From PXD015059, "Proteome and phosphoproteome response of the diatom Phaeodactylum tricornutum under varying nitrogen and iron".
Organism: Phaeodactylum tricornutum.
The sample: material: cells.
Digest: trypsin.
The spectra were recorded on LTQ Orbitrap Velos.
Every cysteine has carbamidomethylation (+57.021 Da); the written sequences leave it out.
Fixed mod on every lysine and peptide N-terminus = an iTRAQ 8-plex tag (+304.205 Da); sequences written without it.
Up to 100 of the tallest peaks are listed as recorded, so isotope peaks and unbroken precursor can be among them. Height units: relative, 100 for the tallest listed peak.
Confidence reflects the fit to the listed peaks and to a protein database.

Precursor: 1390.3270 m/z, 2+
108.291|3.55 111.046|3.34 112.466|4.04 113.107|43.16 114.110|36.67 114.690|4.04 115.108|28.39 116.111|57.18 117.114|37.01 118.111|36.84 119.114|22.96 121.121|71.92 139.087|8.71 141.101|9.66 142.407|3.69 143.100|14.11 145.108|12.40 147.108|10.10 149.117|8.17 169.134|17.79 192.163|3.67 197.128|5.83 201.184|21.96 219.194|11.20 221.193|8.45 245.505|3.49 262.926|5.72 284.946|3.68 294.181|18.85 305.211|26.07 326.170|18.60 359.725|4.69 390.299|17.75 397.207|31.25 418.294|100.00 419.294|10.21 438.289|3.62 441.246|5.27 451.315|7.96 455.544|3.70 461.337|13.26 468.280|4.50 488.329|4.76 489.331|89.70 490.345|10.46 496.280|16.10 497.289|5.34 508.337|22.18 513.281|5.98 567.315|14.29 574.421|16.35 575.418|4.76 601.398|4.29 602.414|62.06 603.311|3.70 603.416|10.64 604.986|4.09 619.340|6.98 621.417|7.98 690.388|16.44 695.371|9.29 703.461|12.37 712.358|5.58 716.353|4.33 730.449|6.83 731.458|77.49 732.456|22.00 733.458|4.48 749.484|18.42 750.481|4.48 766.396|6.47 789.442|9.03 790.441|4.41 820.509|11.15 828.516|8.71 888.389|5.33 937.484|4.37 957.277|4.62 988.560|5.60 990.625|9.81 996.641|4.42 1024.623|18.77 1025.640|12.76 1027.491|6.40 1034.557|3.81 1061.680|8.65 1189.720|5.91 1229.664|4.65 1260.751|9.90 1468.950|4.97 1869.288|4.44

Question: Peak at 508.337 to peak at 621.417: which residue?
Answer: The gap amounts to 113.080; the matching residue is leucine or isoleucine (L/I) at residue mass 113.084.

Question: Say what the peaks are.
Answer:
451.315	y1+
508.337	y2+
621.417	y3+
749.484	y5+
820.509	y6+
990.625	y8+
1061.680	y9+
1189.720	y10+
1260.751	y11+
418.294	b1+
489.331	b2+
602.414	b3+
731.458	b4+
828.516	b5+
1024.623	b7+
390.299	a1+
461.337	a2+
574.421	a3+
703.461	a4+
996.641	a7+
169.134	PV-CO internal
197.128	PV internal
294.181	PPV internal
326.170	PVE internal
397.207	PVEA internal
567.315	PVEAVA internal
619.340	PPVPVE internal
305.211	tag ion
113.107	reporter
114.110	reporter
115.108	reporter
116.111	reporter
117.114	reporter
118.111	reporter
119.114	reporter
121.121	reporter
419.294	b1+ 13C
603.416	b3+ 13C
732.456	b4+ 13C
733.458	b4+ 13C2
750.481	y5+ 13C

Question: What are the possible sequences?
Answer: IALEPPVPVEAVAQAAVAGALGK 0.99